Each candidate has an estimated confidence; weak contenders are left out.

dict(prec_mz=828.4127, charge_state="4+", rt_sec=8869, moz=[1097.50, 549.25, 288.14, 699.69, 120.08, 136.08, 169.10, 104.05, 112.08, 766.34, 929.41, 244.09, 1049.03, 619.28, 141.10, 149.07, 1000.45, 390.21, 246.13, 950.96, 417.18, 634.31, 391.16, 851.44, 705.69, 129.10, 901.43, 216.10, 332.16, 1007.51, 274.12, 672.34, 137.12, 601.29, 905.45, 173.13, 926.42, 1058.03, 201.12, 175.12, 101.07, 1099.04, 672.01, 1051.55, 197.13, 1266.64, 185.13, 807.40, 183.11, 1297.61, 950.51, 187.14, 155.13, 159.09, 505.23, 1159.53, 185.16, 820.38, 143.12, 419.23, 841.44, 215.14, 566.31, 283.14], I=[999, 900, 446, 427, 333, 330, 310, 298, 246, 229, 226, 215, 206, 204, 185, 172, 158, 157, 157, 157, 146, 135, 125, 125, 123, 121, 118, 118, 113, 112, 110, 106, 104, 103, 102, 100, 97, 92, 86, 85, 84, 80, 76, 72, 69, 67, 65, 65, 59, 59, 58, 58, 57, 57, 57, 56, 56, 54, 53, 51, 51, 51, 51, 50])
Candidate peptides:
- (ac)-MKETAENYLGHTAKNAVITVPAYFNDSQR | 0.90
Molecular formula: C145H224N40O47S | Calculated monoisotopic mass: 3309.6088 Da | Error: +3.9 ppm | Explained intensity: 68% | Bond coverage: 12 of 28 | Protein match: Stress-70 protein, mitochondrial (HSPA9, P38646) | Location: 174-202 | Protein's organism: Homo sapiens | Measured neutral mass: 3309.622 Da | Order not fixed by the main ion series: M1-A16, S27-Q28
Interpreted peaks:
1097.50,y9
549.25,y9^2
120.08,F immonium
136.08,Y immonium
169.10,internal PA
104.05,M immonium
766.34,y6
929.41,y7
244.09,internal EN
1049.03,b19-H2O^2
619.28,y5
141.10,internal PA-CO
1000.45,y8
390.21,y3
950.96,b17^2
634.31,b17^3
705.69,b19^3
901.43,b16^2
216.10,internal SQ
332.16,internal PAY
1007.51,b18^2
672.34,b18^3 iso1
601.29,b16^3
173.13,internal TV-CO
1058.03,b19^2
201.12,internal TV
175.12,y1
101.07,Q immonium
1099.04,b20-NH3^2
672.01,b18^3
197.13,internal VP
183.11,internal TV-H2O
1297.61,y11
187.14,internal IT-CO
505.23,y4
215.14,internal IT

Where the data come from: The sample originates from Homo sapiens. Recorded for this sample: material: prostate tissue (FFPE radical prostatectomy); extract: whole cell protein extract, SAX fractionated; method: Super-SILAC spike-in reference, Q Exactive. Proteins were subjected to digestion with trypsin. Method used for fragmentation: HCD.